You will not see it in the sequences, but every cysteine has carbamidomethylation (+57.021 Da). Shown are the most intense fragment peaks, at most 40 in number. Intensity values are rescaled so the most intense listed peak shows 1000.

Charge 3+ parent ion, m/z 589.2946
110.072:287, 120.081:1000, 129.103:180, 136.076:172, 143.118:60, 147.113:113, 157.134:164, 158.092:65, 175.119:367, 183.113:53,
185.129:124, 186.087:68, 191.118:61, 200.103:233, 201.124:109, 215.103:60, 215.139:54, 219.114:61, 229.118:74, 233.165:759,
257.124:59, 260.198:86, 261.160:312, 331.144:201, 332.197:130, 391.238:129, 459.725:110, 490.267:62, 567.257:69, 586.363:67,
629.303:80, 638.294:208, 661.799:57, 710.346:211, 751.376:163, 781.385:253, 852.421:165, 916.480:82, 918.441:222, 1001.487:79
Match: LFAIANAM(ox)HAGYTVDR [90%]
Modified residues: oxidation on M8
Molecular formula: C78H120N22O23S
Calculated mass: 1764.8617 Da
Error: +0.1 ppm
Intensity explained: 70%
Backbone bonds with an ion: 7 of 15
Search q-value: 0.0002
Observed mass: 1764.862 Da
Order not shown by the fragments: L1-F2, I4-M8, G11-Y12, T13-D15
Marked peaks:
| m/z | ion |
|---|---|
| 110.072 | imm H |
| 120.081 | imm F |
| 136.076 | imm Y |
| 157.134 | int(AI-CO) |
| 158.092 | y_1-NH3+ |
| 175.119 | y_1+ |
| 183.113 | int(TV-H2O) |
| 185.129 | int(AI) |
| 186.087 | int(AN) |
| 191.118 | int(FA-CO) |
| 201.124 | int(TV) |
| 215.103 | int(VD) |
| 219.114 | int(FA) |
| 233.165 | a_2+ |
| 257.124 | int(ANA) |
| 261.160 | b_2+ |
| 332.197 | b_3+ |
| 459.725 | y_8++ |
| 490.267 | y_4+ |
| 710.346 | y_6+ |
| 781.385 | y_7+ |
| 918.441 | y_8+ |
| 1001.487 | y_9-CH4SO+ |

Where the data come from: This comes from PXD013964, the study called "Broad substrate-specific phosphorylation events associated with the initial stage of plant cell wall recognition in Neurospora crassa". Sample origin: Neurospora crassa. Recorded for this sample: strain: FGSC 2489; genotype: wild type; medium: Vogel's salts, pre-grown on 2% sucrose; treatment: D-galacturonic acid + L-rhamnose; dose: 1 mM each; time: 2 minute. The peptides result from digestion with trypsin. What were the spectra measured on? Q Exactive.